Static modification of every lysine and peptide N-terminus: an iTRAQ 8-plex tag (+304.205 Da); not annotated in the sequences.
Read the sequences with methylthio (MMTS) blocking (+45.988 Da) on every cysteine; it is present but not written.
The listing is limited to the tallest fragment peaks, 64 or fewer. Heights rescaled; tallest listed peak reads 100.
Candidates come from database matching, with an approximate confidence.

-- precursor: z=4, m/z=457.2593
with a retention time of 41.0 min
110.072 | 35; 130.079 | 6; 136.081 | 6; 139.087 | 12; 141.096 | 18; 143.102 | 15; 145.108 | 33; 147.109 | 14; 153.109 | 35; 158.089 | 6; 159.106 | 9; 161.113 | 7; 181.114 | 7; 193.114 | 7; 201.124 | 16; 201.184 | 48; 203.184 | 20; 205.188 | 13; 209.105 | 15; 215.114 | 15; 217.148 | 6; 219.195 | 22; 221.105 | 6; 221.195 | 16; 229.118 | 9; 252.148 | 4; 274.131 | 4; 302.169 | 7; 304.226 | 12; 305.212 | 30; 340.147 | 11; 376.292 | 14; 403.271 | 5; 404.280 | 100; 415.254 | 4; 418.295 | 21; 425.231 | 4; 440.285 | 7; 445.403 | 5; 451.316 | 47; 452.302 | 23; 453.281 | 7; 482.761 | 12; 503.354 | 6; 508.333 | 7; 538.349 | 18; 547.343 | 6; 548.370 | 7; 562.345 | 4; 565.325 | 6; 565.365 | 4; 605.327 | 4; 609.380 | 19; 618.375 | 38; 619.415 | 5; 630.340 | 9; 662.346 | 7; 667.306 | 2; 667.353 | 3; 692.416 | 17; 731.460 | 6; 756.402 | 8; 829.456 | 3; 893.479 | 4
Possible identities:
* VVDLMAHM(+15.99)ASK [95%]
Formula: C65[13C]14H136N20[15N]2O22S2; Theoretical neutral mass: 1825.0051 Da; Explained intensity: 35%
Identified fragments: 404.280 is b1, 451.316 is y1, 618.375 is b3, 110.072 is Imm-H, 305.212 is whole tag, 609.380 is y3, 538.349 is y2, 482.761 is y6^2+, 731.460 is b4, 893.479 is y5

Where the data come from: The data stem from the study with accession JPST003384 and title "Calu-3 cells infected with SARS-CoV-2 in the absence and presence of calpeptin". Sampled organism(s): Homo sapiens. Protease used: trypsin. These spectra were measured on TripleTOF 5600.